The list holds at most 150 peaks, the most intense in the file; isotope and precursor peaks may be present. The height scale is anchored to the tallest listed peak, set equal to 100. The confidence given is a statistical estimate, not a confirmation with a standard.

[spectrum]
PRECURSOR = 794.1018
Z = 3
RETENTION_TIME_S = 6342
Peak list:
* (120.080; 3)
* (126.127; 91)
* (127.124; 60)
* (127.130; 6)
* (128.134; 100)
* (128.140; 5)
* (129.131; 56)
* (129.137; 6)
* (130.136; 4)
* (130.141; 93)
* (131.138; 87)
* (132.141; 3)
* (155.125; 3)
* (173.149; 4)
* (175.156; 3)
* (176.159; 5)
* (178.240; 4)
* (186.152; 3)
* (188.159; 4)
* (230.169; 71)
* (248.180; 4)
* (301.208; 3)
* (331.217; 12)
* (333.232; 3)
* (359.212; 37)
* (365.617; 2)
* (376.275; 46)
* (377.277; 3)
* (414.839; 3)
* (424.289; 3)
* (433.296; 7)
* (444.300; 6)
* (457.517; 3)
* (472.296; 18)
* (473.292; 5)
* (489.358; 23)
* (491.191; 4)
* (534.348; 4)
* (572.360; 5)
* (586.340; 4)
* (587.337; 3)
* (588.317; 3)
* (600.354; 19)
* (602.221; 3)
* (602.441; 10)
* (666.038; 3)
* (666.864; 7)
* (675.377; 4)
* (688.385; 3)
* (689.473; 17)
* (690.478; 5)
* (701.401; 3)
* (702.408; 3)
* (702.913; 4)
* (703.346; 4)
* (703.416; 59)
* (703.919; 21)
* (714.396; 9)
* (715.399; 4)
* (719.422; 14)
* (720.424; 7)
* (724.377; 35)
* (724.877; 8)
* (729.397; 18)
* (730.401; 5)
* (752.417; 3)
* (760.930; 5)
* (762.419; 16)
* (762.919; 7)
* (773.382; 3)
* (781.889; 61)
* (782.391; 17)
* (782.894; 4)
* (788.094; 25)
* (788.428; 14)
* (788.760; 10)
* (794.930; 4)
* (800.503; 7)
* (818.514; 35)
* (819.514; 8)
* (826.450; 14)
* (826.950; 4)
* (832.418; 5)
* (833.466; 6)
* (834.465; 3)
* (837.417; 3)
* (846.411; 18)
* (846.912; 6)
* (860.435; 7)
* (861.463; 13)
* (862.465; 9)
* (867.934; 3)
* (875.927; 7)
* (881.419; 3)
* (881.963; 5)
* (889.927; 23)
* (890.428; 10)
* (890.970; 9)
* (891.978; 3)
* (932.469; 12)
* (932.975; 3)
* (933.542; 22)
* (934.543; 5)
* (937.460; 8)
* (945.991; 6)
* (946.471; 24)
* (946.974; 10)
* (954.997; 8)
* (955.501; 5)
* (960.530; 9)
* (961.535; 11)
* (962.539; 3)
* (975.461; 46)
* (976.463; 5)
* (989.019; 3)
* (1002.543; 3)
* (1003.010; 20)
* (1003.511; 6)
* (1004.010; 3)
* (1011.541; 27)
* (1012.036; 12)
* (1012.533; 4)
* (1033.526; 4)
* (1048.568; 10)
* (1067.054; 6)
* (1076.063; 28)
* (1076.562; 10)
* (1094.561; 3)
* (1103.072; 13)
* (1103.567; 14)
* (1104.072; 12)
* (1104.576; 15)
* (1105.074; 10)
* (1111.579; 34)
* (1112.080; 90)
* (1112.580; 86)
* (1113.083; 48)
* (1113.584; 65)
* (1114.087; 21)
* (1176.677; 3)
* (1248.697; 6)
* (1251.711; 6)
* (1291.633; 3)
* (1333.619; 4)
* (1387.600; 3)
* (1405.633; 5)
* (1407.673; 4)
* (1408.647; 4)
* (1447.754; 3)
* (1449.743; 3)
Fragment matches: 126.13 [reporter ion] | 127.12 [reporter ion] | 127.13 [reporter ion] | 128.13 [reporter ion] | 128.14 [reporter ion] | 129.13 [reporter ion] | 129.14 [reporter ion] | 130.14 [reporter ion] | 130.14 [reporter ion] | 131.14 [reporter ion] | 132.14 [reporter ion+i] | 230.17 [tag ion] | 331.22 [a_1] | 359.21 [b_1] | 376.28 [y_1] | 377.28 [y_1+i] | 444.30 [a_2] | 472.30 [b_2] | 473.29 [int(DK[TMT6plex])] | 489.36 [y_2] | 572.36 [a_3] | 588.32 [int(DK[TMT6plex]D)] | 600.35 [b_3] | 602.44 [y_3] | 666.86 [b_7²⁺] | 689.47 [y_4] | 690.48 [y_4+i] | 701.40 [a_4] | 702.41 [a_4+i] | 703.35 [int(DK[TMT6plex]DD)] | 703.42 [y_8²⁺] | 703.92 [y_8²⁺+i] | 724.38 [b_8²⁺] | 724.88 [b_8²⁺+i] | 729.40 [b_4] | 730.40 [b_4+i] | 752.42 [y_9-NH3²⁺] | 760.93 [y_9²⁺] | 773.38 [b_9-NH3²⁺] | 781.89 [b_9²⁺] | 782.39 [b_9²⁺+i] | 782.89 [b_9²⁺+2i] | 788.09 [precursor-H2O³⁺] | 788.43 [precursor-H2O³⁺+i] | 788.76 [precursor-H2O³⁺+2i] | 800.50 [y_5-H2O] | 818.51 [y_5] | 819.51 [y_5+i] | 826.45 [y_10²⁺] | 826.95 [y_10²⁺+i] | 846.41 [b_10²⁺] | 846.91 [b_10²⁺+i] | 860.44 [b_5] | 881.42 [b_11-NH3²⁺] | 881.96 [y_11-H2O²⁺] | 889.93 [b_11²⁺] | 890.43 [b_11²⁺+i] | 890.97 [y_11²⁺] | 933.54 [y_6] | 934.54 [y_6+i] | 937.46 [b_12-H2O²⁺] | 945.99 [y_12-H2O²⁺] | 946.47 [b_12²⁺] | 946.97 [b_12²⁺+i] | 955.00 [y_12²⁺] | 955.50 [y_12²⁺+i] | 975.46 [b_6] | 976.46 [b_6+i] | 1002.54 [y_13-H2O²⁺] | 1003.01 [b_13²⁺] | 1003.51 [b_13²⁺+i] | 1004.01 [b_13²⁺+2i] | 1011.54 [y_13²⁺] | 1012.04 [y_13²⁺+i] | 1012.53 [y_13²⁺+2i] | 1048.57 [y_7] | 1447.75 [b_8]
Peptide: [TMT6plex]-ELQEMDK[TMT6plex]DDESLIK[TMT6plex]
Confidence in the match: high, 99%
Molecular formula: C94[13C]12H177N20[15N]3O35S | Theoretical neutral mass: 2379.2812 Da | Intensity explained: 66% | Bonds covered: 13 of 13 | Source protein: Rho GDP dissociation inhibitor beta (ARHGDIB, A0ABI7ZW65) | Order not shown by the fragments: none
Probable second peptide in the scan: [TMT6plex]-AAVDAGFVPNDM[Oxidation]QVGQTGK[TMT6plex] (3+, m/z 793.75): 433.30 [y_2] | 586.34 [b_4] | 714.40 [b_6] | 719.42 [y_5] | 861.46 [b_7] | 960.53 [b_8]

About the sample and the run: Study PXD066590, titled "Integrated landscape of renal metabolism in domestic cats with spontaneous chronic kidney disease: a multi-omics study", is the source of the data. Sample species: Felis catus. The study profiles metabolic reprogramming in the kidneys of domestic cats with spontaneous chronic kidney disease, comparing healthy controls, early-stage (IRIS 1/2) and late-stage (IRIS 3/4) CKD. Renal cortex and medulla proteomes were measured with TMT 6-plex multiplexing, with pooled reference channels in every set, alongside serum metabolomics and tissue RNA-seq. Experimental condition: material: kidney cortex. The enzyme used for digestion was trypsin. Instrument: Orbitrap Fusion Lumos.